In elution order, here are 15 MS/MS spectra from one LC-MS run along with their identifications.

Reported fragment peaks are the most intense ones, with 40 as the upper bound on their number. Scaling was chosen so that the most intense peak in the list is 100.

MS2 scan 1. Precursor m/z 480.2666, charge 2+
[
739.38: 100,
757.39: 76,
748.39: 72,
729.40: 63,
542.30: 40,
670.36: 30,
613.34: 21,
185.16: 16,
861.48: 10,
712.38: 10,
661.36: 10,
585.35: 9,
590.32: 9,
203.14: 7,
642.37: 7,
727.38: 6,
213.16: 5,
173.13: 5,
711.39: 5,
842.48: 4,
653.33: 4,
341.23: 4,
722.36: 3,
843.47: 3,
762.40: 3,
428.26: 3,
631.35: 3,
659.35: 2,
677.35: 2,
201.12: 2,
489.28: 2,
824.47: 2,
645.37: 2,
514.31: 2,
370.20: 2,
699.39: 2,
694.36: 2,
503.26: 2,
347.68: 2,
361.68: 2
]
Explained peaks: y2 +IA 203.14; b3 +RIA 341.23; b4 +S 428.26; b5 +N 542.30; b6 +A 613.34; b7 +G 670.36; b8 +S 757.39; b7-NH3 653.33; b8-H2O 739.38; b8-H2O++ 370.20; a5 514.31; a6 585.35; a7 642.37; a8 729.40; SI-CO internal 173.13; SI internal 201.12
ID: RIASNAGSIA - 99%
Mods: none | Chemical formula: C39H70N14O14 | Intensity explained: 68% | Cleavages seen: 6 of 9 | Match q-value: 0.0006 | Source protein: Large ribosomal subunit protein uL14 (RPL23, P62829) | Order not fixed by the main ion series: R1-A3, I9-A10

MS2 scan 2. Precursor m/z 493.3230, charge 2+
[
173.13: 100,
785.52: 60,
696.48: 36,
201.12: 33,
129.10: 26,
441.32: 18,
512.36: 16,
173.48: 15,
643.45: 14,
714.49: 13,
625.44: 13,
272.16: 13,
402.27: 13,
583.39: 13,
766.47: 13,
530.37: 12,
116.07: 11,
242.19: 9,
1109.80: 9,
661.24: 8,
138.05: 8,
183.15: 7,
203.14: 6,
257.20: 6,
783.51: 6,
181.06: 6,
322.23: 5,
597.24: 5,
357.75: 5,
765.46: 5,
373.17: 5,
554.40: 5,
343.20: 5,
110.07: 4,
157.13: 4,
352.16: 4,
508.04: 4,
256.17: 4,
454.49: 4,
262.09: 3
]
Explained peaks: y2 +LA 203.14; y4 +KA 402.27; y5 +K 530.37; y6 +L 643.45; y6++ 322.23; y7 +A 714.49; y7++ 357.75; y8 +A 785.52; b2 +SL 201.12; b3 +A 272.16; b4 +A 343.20; b8 783.51; y3-H2O 256.17; a2 173.13; LK internal 242.19; KK internal 257.20; ALKK internal 441.32
ID: SLAALKKALA - 99%
Mods: none | Chemical formula: C45H84N12O12 | Intensity explained: 59% | Cleavages seen: 6 of 9 | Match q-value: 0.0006 | Order not fixed by the main ion series: S1-L2, K7-A8, L9-A10

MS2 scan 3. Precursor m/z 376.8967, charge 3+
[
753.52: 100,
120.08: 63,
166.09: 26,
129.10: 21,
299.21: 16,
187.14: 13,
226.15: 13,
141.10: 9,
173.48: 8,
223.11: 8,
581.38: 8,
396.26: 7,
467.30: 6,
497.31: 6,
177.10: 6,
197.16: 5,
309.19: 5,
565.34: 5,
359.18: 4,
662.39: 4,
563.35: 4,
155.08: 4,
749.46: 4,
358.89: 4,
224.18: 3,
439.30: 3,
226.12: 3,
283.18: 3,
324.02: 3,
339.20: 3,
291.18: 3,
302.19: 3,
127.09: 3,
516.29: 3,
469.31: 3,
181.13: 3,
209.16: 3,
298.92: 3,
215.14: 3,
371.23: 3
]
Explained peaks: y1 +F 166.09; y2 +G 223.11; y5 +KTL 565.34; y6 +P 662.39; b3 +KLG 299.21; b4 +P 396.26; b5 +A 467.30; b2-H2O 224.18; b3-H2O++ 141.10; a5 439.30; GPA internal 226.12; LGPA internal 339.20; PKTLG internal 497.31; F immonium 120.08
ID: KLGPAPKTLGF - 99%
Mods: none | Chemical formula: C54H89N13O13 | Intensity explained: 41% | Cleavages seen: 6 of 10 | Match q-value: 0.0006 | Source protein: Helicase-like transcription factor (HLTF, Q14527) | Order not fixed by the main ion series: K1-G3, K7-L9

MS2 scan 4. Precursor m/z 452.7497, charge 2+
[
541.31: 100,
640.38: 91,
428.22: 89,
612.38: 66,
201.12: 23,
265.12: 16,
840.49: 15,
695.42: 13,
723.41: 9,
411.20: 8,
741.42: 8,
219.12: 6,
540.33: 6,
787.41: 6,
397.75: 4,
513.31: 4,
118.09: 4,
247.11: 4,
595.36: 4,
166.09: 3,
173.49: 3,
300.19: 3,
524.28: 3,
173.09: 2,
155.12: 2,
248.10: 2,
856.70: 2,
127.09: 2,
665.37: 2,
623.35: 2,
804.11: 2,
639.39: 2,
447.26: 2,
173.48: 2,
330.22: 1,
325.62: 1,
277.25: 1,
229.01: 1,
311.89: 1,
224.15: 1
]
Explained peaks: y1 +V 118.09; y2 +M[Oxidation] 265.12; b4 428.22; b5 +I 541.31; b6 +V 640.38; b7 +M[Oxidation] 787.41; y2-CH4SO 201.12; y2-H2O 247.11; y3-CH4SO 300.19; b4-NH3 411.20; b5-NH3 524.28; b6-NH3 623.35; b7-CH4SO 723.41; a5 513.31; a6 612.38
ID: RVGDIVM[Oxidation]V - 99%
Mods: oxidation on M7 | Chemical formula: C38H69N11O12S | Intensity explained: 82% | Cleavages seen: 4 of 7 | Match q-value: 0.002 | Source protein: Phospholipid-transporting ATPase IH (ATP11A, P98196) | Order not fixed by the main ion series: R1-D4

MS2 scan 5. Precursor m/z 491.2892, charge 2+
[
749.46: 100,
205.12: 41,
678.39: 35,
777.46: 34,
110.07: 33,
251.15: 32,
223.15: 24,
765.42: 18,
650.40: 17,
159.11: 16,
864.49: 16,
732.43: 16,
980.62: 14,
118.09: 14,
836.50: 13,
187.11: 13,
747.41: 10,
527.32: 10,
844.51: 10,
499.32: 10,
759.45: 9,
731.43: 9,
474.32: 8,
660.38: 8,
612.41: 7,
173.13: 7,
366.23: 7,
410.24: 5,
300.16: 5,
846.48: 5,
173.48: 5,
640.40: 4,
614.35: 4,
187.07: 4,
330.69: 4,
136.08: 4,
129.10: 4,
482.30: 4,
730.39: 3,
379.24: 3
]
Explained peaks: y1 +V 118.09; y2 +S 205.12; y7 731.43; y8 +L 844.51; b2 +HL 251.15; b3 +K 379.24; b6 +LGE 678.39; b7 +V 777.46; b8 +S 864.49; y2-H2O 187.11; b4-H2O 474.32; b6-H2O 660.38; b6-H2O++ 330.69; b7-H2O 759.45; b8-H2O 846.48; a2 223.15; a6 650.40; a7 749.46; a8 836.50; GE internal 187.07; LGE internal 300.16; H immonium 110.07
ID: HLKLGEVSV - 99%
Mods: none | Chemical formula: C44H76N12O13 | Intensity explained: 75% | Cleavages seen: 6 of 8 | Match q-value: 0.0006 | Source protein: Nuclear autoantigenic sperm protein (NASP, P49321) | Order not fixed by the main ion series: L4-E6

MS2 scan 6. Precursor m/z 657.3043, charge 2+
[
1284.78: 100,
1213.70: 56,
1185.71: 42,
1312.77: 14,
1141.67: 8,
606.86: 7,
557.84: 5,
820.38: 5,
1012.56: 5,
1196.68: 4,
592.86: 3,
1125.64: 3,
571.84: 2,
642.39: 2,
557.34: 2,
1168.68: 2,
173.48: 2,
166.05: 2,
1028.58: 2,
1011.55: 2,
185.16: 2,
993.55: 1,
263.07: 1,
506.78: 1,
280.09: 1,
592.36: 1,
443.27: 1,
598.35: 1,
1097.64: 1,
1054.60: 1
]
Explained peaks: y1 +M[Oxidation] 166.05; y2 +N 280.09; b7 820.38; y2-NH3 263.07
ID: KLSDFNDITNM[Oxidation] - 90%
Mods: oxidation on M11 | Chemical formula: C55H88N14O21S | Intensity explained: 3% | Cleavages seen: 3 of 10 | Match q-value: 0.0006 | Source protein: DNA-dependent protein kinase catalytic subunit (PRKDC, P78527) | Order not fixed by the main ion series: K1-D7, I8-T9

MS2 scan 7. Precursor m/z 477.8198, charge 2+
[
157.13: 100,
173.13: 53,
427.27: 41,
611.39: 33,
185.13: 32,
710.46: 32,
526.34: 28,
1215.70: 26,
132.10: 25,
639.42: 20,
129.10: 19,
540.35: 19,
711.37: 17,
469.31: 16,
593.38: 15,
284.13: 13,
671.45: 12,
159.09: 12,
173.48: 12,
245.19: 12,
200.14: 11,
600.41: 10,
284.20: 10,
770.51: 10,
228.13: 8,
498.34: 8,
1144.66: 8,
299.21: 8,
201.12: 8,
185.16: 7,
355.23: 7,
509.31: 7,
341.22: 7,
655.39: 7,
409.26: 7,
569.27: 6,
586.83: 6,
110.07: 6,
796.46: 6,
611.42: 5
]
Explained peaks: y1 +L 132.10; y2 +L 245.19; y5 +KQV 600.41; y6 +A 671.45; y7 +V 770.51; b2 +AI 185.13; b3 +V 284.20; b4 +A 355.23; b6 +KQ 611.39; b7 +V 710.46; b6-H2O 593.38; a2 157.13; AK internal 200.14; QV internal 228.13; VAK internal 299.21; QVL internal 341.22; VAKQ internal 427.27; KQVL internal 469.31
ID: AIVAKQVLL - 99%
Mods: none | Chemical formula: C45H83N11O11 | Intensity explained: 56% | Cleavages seen: 6 of 8 | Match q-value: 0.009 | Source protein: Large ribosomal subunit protein uL13 (RPL13A, P40429) | Order not fixed by the main ion series: A1-I2, K5-Q6

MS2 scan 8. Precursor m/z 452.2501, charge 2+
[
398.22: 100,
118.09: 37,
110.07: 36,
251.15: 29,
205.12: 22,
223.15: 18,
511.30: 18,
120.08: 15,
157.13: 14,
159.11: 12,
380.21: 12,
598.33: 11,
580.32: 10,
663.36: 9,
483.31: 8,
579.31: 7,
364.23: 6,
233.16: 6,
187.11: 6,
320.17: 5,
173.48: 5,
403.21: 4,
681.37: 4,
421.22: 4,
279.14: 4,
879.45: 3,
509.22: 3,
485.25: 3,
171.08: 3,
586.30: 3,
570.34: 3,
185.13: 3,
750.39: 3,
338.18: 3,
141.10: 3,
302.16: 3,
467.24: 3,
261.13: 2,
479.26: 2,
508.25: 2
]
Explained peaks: y1 +V 118.09; y2 +S 205.12; b2 +HL 251.15; b3 +F 398.22; b4 +S 485.25; b5 +T 586.30; y2-H2O 187.11; b3-H2O 380.21; b4-H2O 467.24; b6-H2O 681.37; a2 223.15; H immonium 110.07; F immonium 120.08
ID: HLFSTISV - 99%
Mods: none | Chemical formula: C42H66N10O12 | Intensity explained: 65% | Cleavages seen: 6 of 7 | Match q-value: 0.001 | Source protein: Dynein axonemal heavy chain 2 (DNAH2, Q9P225) | Order not fixed by the main ion series: H1-L2

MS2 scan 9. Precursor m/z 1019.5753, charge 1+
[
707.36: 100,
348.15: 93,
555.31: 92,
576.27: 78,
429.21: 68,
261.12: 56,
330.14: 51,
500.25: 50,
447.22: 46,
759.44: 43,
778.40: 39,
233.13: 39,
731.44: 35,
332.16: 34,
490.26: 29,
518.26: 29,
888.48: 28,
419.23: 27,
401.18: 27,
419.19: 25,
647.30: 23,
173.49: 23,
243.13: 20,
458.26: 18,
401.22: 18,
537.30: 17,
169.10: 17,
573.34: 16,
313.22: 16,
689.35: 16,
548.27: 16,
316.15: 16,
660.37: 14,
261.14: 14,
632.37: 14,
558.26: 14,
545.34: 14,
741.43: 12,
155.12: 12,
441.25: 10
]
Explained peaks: y2 +EI 261.14; y6 707.36; y7 +A 778.40; b3 +KIA 313.22; b5 +PY 573.34; b6 +S 660.37; b7 +V 759.44; b8 +E 888.48; y2-H2O 243.13; y6-H2O 689.35; b7-H2O 741.43; a5 545.34; a6 632.37; a7 731.44; SVE internal 316.15; PYS-H2O internal 330.14; APY internal 332.16; PYS internal 348.15; APYS internal 419.19; PYSV internal 447.22; PYSVE internal 576.27
ID: KIAPYSVEI - 99%
Mods: none | Chemical formula: C48H78N10O14 | Intensity explained: 56% | Cleavages seen: 6 of 8 | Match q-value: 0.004 | Source protein: DNA-dependent protein kinase catalytic subunit (PRKDC, P78527) | Order not fixed by the main ion series: K1-I2, P4-Y5

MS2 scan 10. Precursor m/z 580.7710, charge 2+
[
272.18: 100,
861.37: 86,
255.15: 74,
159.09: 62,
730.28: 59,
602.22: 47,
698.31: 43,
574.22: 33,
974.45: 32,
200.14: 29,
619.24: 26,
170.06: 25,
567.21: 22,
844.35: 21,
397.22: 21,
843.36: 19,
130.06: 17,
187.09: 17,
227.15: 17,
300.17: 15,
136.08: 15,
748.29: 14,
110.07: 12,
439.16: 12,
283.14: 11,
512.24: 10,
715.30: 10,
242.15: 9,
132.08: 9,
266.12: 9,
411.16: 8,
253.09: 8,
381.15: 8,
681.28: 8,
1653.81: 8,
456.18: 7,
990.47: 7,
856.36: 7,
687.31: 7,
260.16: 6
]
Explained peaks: y2 +QI 260.16; y3 +H 397.22; y4 +D 512.24; y6 +GE 698.31; y7 +Y 861.37; y8 +L 974.45; b2 +WL 300.17; y2-H2O 242.15; y6-NH3 681.28; y7-H2O 843.36; y7-NH3 844.35; a2 272.18; DH internal 253.09; HQ internal 266.12; DHQ internal 381.15; GEDH internal 439.16; H immonium 110.07; Y immonium 136.08; W immonium 159.09
ID: WLYGEDHQI - 99%
Mods: none | Chemical formula: C54H73N13O16 | Intensity explained: 52% | Cleavages seen: 6 of 8 | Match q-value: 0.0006 | Source protein: Branched-chain-amino-acid aminotransferase, cytosolic (BCAT1, P54687) | Order not fixed by the main ion series: G4-E5, Q8-I9

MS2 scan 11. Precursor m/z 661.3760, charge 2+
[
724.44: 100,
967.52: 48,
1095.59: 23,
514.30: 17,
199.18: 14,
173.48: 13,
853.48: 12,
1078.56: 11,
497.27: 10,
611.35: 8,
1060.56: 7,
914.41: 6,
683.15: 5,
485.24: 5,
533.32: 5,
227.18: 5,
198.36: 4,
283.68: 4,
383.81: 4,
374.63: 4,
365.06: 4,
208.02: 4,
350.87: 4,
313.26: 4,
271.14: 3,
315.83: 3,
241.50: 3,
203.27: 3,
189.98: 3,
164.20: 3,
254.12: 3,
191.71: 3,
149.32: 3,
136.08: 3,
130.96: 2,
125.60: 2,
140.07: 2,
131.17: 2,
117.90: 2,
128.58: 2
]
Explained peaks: y4 514.30; y6 +PL 724.44; y7 +E 853.48; y8 +N 967.52; y9 +Q 1095.59; b2 +IL 227.18; y4-NH3 497.27; y9-NH3 1078.56; a2 199.18; LQNE internal 485.24
ID: ILQNEPLPERL - 99%
Mods: none | Chemical formula: C59H100N16O18 | Intensity explained: 67% | Cleavages seen: 5 of 10 | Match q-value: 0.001 | Source protein: Double-stranded RNA-binding protein Staufen homolog 1 (STAU1, O95793) | Order not fixed by the main ion series: P6-L7, P8-L11

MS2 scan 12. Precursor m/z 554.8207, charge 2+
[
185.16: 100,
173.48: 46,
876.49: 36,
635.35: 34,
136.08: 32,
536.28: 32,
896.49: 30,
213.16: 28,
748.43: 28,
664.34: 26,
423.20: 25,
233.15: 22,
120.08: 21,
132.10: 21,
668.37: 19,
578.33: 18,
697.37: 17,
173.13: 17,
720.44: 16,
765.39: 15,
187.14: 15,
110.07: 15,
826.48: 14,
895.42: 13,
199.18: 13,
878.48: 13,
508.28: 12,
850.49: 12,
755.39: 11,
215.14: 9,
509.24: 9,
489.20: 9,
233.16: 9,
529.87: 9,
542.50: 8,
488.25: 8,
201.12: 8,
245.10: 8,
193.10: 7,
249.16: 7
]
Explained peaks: y1 +L 132.10; y2 +T 233.15; y6 668.37; y8 +ID 896.49; b2 +VI 213.16; b5 +IDH 578.33; b6 +G 635.35; b7 +L 748.43; b8 +Q 876.49; y2-H2O 215.14; y7-H2O 765.39; y8-H2O 878.48; a2 185.16; a7 720.44; IDHG internal 423.20; H immonium 110.07
ID: VIIDHGLQTL - 99%
Mods: none | Chemical formula: C50H85N13O15 | Intensity explained: 54% | Cleavages seen: 7 of 9 | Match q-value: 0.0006 | Source protein: Splicing regulator ARVCF (ARVCF, O00192) | Order not fixed by the main ion series: V1-I2, I3-D4

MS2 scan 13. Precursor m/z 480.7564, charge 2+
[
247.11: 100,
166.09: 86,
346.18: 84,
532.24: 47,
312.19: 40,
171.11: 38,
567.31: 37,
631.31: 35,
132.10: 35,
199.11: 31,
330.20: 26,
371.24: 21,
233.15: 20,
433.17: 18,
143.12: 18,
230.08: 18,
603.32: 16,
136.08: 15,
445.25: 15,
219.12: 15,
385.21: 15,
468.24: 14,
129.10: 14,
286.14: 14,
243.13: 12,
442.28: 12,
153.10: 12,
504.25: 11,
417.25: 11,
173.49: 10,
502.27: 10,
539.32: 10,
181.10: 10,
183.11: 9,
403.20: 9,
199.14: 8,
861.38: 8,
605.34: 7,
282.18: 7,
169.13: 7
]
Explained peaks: y1 +L 132.10; y2 +T 233.15; y3 +P 330.20; b2 +VM[Oxidation] 247.11; b3 +V 346.18; b4 +V 445.25; b5 +G 502.27; b6 +E 631.31; y3-H2O 312.19; b2-CH4SO 183.11; b3-CH4SO 282.18; b6-CH4SO 567.31; a2 219.12; a4 417.25; a6 603.32; PT-CO internal 171.11; PT-H2O internal 181.10; PT internal 199.11; VV internal 199.14; VGE internal 286.14; VVGE internal 385.21; M[Oxidation]VVG internal 403.20
ID: VM[Oxidation]VVGEPTL - 99%
Mods: oxidation on M2 | Chemical formula: C42H73N9O14S | Intensity explained: 63% | Cleavages seen: 7 of 8 | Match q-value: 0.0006 | Order not fixed by the main ion series: V1-M2

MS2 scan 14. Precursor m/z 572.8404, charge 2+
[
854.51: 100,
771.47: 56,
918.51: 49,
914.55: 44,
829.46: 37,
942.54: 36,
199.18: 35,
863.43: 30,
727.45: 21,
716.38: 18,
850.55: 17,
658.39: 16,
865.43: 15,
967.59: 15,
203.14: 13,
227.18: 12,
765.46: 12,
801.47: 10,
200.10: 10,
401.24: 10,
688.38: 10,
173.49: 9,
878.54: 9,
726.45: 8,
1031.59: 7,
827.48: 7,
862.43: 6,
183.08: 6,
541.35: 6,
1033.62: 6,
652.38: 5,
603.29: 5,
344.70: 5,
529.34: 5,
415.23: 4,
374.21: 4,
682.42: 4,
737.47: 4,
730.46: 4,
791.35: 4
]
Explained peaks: y2 +LA 203.14; y5 +RGI 529.34; y6 +E 658.39; y7 +I 771.47; y8 +M[Oxidation] 918.51; y9 +L 1031.59; b2 +LL 227.18; b3 +M[Oxidation] 374.21; b7 829.46; b7++ 415.23; b8 +I 942.54; y8-CH4SO 854.51; y9-CH4SO 967.59; b7-CH4SO 765.46; b8-CH4SO 878.54; a2 199.18; a7 801.47; a8 914.55
ID: LLM[Oxidation]IERGILA - 99%
Mods: oxidation on M3 | Chemical formula: C51H93N13O14S | Intensity explained: 69% | Cleavages seen: 7 of 9 | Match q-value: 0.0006 | Source protein: Carbohydrate sulfotransferase 14 (CHST14, Q8NCH0) | Order not fixed by the main ion series: R6-G7, L9-A10

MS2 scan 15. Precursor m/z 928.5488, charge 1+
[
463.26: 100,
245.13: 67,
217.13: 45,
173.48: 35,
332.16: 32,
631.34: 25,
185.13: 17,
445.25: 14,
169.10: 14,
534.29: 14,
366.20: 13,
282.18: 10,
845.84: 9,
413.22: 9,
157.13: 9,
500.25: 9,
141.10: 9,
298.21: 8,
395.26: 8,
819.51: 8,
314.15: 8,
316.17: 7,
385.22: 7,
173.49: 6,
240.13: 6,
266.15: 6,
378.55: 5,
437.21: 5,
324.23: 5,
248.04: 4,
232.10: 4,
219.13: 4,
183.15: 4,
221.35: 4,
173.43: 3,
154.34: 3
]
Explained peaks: y2 +SL 219.13; y3 +F 366.20; y4 +P 463.26; y5 +A 534.29; y6 +P 631.34; b2 +AL 185.13; b3 +L 298.21; b4 +P 395.26; y4-H2O 445.25; a2 157.13; PAP internal 266.15; LPA internal 282.18; PFS-H2O internal 314.15; APF internal 316.17; LLP internal 324.23; PFS internal 332.16; PAPF internal 413.22; PAPFS internal 500.25
ID: ALLPAPFSL - 99%
Mods: none | Chemical formula: C46H73N9O11 | Intensity explained: 55% | Cleavages seen: 6 of 8 | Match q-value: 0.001 | Source protein: Histone-lysine N-methyltransferase, H3 lysine-36 specific (NSD1, Q96L73) | Order not fixed by the main ion series: A1-L2, S8-L9

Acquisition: The specimen is from Homo sapiens. The sample: run type: fraction series; strain: SK-N-MC expressing HLA-A*02:01; material: cells; health: Ewing sarcoma; treatment: untreated; extract: HLA class I peptides (bb7.2 immunoprecipitation); fraction: 10. The experiment did not involve protease digestion of the sample. Recorded on Orbitrap Fusion.